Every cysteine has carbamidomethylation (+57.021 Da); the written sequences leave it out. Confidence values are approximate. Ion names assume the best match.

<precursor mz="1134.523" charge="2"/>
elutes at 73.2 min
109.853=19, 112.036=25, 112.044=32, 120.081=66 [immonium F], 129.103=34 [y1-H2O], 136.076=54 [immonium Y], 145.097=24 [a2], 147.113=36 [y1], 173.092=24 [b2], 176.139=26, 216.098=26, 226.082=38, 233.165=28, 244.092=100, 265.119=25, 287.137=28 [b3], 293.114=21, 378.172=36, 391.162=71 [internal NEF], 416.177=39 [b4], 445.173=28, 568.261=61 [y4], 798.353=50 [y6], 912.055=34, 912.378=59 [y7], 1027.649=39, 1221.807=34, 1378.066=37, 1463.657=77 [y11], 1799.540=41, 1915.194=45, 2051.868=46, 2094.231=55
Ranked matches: {"TANEFIEYFIQNTEEYEK": "90%"}
Modified residues: none
Share of listed intensity explained: 46%
Backbone bonds with an ion: 8 of 17
Source protein: Band 7 domain-containing protein (TPE_2353, S5ZQA0)
Protein positions: 152-169
Precursor neutral mass: 2267.031 Da

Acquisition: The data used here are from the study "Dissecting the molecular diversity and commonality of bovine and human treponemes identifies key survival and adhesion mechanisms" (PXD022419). Sample conditions: organism: Treponema pedis; material: cell pellet. The digesting enzyme was trypsin. Measured on Q Exactive.